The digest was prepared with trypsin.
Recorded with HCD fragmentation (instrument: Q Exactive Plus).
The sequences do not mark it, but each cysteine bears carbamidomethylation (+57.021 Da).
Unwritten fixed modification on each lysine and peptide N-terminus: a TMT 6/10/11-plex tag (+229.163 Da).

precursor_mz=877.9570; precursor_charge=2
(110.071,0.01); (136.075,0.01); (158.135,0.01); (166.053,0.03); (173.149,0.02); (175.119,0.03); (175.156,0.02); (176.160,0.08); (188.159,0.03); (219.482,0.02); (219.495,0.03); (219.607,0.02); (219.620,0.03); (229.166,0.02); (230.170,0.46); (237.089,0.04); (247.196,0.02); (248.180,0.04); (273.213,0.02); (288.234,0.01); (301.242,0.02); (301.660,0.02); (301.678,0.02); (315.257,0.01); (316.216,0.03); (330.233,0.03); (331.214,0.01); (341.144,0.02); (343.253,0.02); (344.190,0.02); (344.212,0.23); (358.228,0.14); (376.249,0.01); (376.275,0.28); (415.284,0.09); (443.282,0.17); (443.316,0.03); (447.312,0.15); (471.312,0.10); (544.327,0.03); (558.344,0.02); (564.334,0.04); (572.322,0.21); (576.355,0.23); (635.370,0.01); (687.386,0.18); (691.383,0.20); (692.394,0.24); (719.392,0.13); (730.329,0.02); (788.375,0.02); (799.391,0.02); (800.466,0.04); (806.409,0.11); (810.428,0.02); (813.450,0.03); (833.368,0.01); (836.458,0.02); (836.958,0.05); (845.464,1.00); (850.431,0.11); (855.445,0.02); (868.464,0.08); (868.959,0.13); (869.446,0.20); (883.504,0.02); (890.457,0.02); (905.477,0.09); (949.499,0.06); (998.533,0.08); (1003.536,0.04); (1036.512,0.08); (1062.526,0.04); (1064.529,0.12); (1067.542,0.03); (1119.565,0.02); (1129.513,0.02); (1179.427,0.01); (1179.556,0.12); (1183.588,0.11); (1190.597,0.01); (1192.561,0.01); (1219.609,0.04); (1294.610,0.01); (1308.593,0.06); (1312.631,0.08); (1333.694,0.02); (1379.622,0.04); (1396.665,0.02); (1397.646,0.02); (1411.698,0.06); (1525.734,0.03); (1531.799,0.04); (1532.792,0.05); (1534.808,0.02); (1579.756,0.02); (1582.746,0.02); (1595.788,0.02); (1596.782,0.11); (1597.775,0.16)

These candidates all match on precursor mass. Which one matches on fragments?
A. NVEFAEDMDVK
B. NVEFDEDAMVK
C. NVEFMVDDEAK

Choice C, NVEFMVDDEAK.

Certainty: 99%
Ion assignments: 230.170 [whole tag], 316.216 [a1], 344.212 [b1], 376.275 [y1], 415.284 [a2], 443.282 [b2], 447.312 [y2], 544.327 [a3], 558.344 [y3-H2O], 572.322 [b3], 576.355 [y3], 691.383 [y4], 719.392 [b4], 806.409 [y5], 850.431 [b5], 869.446 [precursor-NH3++], 905.477 [y6], 949.499 [b6], 1036.512 [y7], 1064.529 [b7], 1179.556 [b8], 1183.588 [y8], 1294.610 [y9-H2O], 1308.593 [b9], 1312.631 [y9], 1379.622 [b10], 1411.698 [y10]